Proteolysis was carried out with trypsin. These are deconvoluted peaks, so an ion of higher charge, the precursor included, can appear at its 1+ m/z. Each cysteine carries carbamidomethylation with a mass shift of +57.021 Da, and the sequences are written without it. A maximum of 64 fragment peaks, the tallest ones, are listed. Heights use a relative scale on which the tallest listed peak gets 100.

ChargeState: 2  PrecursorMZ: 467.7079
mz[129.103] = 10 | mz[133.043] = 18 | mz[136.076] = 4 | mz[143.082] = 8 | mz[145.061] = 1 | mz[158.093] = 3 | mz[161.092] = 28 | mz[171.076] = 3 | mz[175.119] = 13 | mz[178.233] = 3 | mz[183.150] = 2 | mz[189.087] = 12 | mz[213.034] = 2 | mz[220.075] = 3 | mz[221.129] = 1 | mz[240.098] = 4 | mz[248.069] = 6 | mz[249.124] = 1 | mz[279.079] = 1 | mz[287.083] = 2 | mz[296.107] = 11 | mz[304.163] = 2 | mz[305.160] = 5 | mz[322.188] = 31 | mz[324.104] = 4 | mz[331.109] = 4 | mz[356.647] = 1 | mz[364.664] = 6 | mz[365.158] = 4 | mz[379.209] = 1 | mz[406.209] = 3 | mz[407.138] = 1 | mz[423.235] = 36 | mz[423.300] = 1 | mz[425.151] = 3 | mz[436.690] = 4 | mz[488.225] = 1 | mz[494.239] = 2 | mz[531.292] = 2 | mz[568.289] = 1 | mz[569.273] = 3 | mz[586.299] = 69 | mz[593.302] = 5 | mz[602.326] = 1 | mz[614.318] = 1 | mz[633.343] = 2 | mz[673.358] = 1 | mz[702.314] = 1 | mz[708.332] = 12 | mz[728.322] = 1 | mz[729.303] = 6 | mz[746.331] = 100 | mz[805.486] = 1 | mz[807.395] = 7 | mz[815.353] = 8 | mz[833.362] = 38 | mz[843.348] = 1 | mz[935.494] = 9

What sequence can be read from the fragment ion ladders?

Neutral mass 933.401 Da (precursor m/z 467.7079, 2+).

Reading from the C-terminal end, the y series starts at water plus a proton (19.018):
y1 175.119: +156.101 = R
y2 322.188: +147.069 = F
y3 423.235: +101.047 = T
y4 586.299: +163.064 = Y
y5 746.331: +160.032 = C(+57.02)
y6 833.362: +87.031 = S
From the final y ion to the full peptide (MH+): 101.05 = T

The peptide assignment is TSCYTFR, for which the calculated mass is 933.401 Da.

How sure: high, 99%
Peak assignments: 133.043: immonium C(cam), 136.076: immonium Y, 158.093: y1-NH3, 161.092: a2, 171.076: b2-H2O, 175.119: y1, 189.087: b2, 220.075: internal SC-CO, 221.129: internal TF-CO, 248.069: internal SC, 249.124: internal TF, 296.107: internal CY-CO, 305.160: y2-NH3, 322.188: y2, 324.104: internal CY, 331.109: b3-H2O, 364.664: y5-H2O++, 365.158: y5-NH3++, 406.209: y3-NH3, 407.138: internal CYT-H2O, 423.235: y3, 425.151: internal CYT, 568.289: y4-H2O, 569.273: y4-NH3, 586.299: y4, 728.322: y5-H2O, 729.303: y5-NH3, 746.331: y5, 815.353: y6-H2O, 833.362: y6